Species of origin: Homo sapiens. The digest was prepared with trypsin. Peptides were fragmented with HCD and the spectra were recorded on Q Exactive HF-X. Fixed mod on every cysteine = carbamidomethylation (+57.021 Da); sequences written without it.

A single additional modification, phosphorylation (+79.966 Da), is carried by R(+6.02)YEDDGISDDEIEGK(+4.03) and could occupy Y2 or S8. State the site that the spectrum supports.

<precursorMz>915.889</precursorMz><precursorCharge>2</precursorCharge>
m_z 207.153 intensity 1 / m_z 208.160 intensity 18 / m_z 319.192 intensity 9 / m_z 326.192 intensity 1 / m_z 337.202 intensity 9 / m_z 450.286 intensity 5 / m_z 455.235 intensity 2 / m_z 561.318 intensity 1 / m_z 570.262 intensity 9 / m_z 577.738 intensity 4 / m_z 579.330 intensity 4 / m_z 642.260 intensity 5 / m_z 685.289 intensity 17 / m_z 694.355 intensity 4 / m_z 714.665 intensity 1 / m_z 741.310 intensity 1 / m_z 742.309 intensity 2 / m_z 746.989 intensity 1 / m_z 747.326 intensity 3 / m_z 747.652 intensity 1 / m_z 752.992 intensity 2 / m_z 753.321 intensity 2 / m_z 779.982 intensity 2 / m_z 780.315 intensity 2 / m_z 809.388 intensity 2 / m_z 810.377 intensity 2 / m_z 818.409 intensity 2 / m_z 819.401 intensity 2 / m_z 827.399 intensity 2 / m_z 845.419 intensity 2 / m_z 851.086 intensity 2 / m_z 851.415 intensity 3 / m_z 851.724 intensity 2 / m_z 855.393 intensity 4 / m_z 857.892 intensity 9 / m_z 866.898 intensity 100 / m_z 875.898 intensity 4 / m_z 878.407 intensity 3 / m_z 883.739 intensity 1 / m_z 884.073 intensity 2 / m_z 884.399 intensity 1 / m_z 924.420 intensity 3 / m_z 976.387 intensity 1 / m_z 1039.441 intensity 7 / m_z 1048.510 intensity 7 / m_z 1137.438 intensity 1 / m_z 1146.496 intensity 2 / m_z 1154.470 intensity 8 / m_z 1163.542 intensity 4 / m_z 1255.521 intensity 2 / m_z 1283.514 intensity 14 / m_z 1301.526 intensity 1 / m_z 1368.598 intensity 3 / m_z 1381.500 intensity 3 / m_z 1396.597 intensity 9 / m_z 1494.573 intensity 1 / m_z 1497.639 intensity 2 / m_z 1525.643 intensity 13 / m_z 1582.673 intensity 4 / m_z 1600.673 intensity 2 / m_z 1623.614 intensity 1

The site is S8, and the peptide is written R(+6.02)YEDDGIS(+79.97)DDEIEGK(+4.03). The ions b4 at 570.262, b5 at 685.289 and b7 at 855.393 fit S8 and not Y2.

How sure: confident
Annotated peaks: 208.160 [y2 +GK(+4.03)], 337.202 [y3 +E], 450.286 [y4 +I], 579.330 [y5 +E], 694.355 [y6 +D], 809.388 [y7 +D], 976.387 [y8 +S(+79.97)], 1146.496 [y10 +GI], 326.192 [b2 +R(+6.02)Y], 455.235 [b3 +E], 570.262 [b4 +D], 685.289 [b5 +D], 742.309 [b6 +G], 855.393 [b7 +I], 1381.500 [b11], 1494.573 [b12 +I], 1623.614 [b13 +E], 319.192 [y3-H2O], 561.318 [y5-H2O], 878.407 [y8-H3PO4], 1048.510 [y10-H3PO4], 1163.542 [y11-H3PO4], 924.420 [b8-H3PO4], 1039.441 [b9-H3PO4], 1154.470 [b10-H3PO4], 577.738 [b10-H3PO4^2], 1283.514 [b11-H3PO4], 642.260 [b11-H3PO4^2], 1396.597 [b12-H3PO4], 1525.643 [b13-H3PO4], 1582.673 [b14-H3PO4], 827.399 [a7], 866.898 [precursor-H3PO4^2]